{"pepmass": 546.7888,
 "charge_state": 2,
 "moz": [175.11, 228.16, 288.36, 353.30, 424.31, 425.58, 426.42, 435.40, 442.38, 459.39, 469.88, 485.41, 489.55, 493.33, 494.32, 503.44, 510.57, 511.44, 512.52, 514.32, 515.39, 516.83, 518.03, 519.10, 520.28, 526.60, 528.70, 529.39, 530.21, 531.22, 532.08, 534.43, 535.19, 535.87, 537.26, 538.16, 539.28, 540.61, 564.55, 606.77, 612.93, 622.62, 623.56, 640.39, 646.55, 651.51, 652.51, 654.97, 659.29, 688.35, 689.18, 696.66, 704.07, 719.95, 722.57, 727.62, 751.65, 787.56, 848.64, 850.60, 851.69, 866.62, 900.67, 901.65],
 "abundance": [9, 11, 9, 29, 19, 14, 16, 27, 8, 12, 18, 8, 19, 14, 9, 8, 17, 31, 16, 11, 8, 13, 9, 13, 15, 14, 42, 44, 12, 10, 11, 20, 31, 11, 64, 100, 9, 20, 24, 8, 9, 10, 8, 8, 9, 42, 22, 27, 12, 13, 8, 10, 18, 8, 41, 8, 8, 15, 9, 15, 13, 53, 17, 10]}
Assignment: ELQASEFIR (confidence 0.99)
PTMs: none
Error: +1.8 ppm
Share of listed intensity explained: 40%
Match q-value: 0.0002
Measured neutral mass: 1091.563 Da
Order not fixed by the main ion series: E1-L2, I8-R9
What each peak is: y2 (288.36), y3 (435.40), y4 (564.55), y5 (651.51), y6 (722.57), y7 (850.60), b4 (442.38), b5 (529.39), b3-H2O (353.30), b4-H2O (424.31), b5-H2O (511.44), b6-H2O (640.39), b7-H2O (787.56), b8-H2O (900.67), parent-H2O^2 (538.16), b5 M+1 (530.21), y5 M+1 (652.51), b8-H2O M+1 (901.65)

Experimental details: Sample from Selaginella moellendorffii. The proteins had been digested by trypsin. These spectra were measured on Orbitrap Fusion Lumos. MS2 resolution: low (0.5 m/z tolerance).